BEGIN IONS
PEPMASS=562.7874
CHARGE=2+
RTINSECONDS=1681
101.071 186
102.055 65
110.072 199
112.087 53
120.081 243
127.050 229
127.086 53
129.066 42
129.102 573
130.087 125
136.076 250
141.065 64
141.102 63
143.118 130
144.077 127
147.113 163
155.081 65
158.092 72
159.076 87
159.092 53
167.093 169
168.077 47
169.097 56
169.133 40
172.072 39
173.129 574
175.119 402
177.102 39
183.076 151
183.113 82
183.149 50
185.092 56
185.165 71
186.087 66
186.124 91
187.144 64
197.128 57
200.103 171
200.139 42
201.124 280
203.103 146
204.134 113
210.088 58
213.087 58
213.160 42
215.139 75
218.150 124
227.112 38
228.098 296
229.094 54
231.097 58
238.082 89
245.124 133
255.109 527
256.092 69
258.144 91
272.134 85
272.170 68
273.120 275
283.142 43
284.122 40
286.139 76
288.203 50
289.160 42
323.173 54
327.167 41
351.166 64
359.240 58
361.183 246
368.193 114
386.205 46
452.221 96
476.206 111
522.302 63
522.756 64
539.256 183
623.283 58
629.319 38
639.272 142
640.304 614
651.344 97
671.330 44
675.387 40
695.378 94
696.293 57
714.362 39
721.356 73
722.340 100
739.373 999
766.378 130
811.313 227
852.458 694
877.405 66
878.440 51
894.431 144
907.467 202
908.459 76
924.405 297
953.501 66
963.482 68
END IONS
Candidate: [Carbamidomethyl]-NTIVTSYNR - probable, 90%
Molecular formula: C47H77N15O17 | Theoretical neutral mass: 1123.5622 Da | Precursor error: -1.7 ppm | Explained intensity: 39% | Backbone bonds with an ion: 8 of 8
Peak annotations:
175.119: y1 +R
289.160: y2 +N
452.221: y3 +Y
539.256: y4 +S
640.304: y5 +T
739.373: y6 +V
852.458: y7 +I
953.501: y8 +T
172.072: b1 +[Carbamidomethyl]-N
273.120: b2 +T
386.205: b3 +I
158.092: y1-NH3
272.134: y2-NH3
623.283: y5-NH3
721.356: y6-H2O
722.340: y6-NH3
361.183: y6-H2O++
255.109: b2-H2O
256.092: b2-NH3
368.193: b3-H2O
144.077: a1
245.124: a2
112.087: imm. R-NH3
136.076: imm. Y

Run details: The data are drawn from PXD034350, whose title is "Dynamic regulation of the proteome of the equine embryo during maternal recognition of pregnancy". The biological material was derived from Equus caballus. Sample details: material: embryo (conceptus). The peptides come from proteins digested with trypsin. The fragmentation method was HCD, and the measurements were made on Q Exactive HF.